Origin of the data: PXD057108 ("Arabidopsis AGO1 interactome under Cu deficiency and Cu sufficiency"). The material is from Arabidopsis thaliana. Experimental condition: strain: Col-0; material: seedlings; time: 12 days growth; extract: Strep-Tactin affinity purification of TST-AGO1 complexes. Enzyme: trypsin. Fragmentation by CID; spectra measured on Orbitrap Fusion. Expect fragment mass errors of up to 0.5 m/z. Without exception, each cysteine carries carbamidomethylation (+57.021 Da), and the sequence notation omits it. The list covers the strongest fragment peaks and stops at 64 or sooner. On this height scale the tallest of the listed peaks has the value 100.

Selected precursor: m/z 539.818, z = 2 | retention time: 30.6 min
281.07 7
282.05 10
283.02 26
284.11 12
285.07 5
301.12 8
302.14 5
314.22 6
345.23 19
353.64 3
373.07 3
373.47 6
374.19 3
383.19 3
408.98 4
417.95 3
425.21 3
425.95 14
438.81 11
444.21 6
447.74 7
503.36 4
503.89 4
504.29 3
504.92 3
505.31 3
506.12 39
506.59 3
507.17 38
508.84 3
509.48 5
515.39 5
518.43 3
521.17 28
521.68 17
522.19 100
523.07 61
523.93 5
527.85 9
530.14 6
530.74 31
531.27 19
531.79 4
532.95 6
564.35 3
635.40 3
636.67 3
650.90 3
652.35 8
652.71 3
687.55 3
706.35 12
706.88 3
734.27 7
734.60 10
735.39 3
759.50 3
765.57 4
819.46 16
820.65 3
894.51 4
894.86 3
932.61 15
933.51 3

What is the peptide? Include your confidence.
ALEIHAVPTK, probability 0.99

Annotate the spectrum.
283.02 -> b(5)++ | 314.22 -> b(3) | 345.23 -> y(3) | 438.81 -> y(8)-H2O++ | 444.21 -> y(4) | 515.39 -> y(5) | 530.74 -> p-H2O++ | 564.35 -> b(5) | 652.35 -> y(6) | 706.35 -> a(7) | 734.60 -> b(7) | 765.57 -> y(7) | 894.51 -> y(8) | 932.61 -> b(9) | 933.51 -> b(9) isotope

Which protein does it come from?
NO-associated protein 1, chloroplastic/mitochondrial (NOA1, Q66GP9), residues 426 to 435 (shared; other genes: 4).

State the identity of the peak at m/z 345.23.
The peak at m/z 345.23 comes from y(3), that is, the last 3 residues (PTK), charge 1+.

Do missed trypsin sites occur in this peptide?
None were missed.

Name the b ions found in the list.
b3, b5, b7 and b9.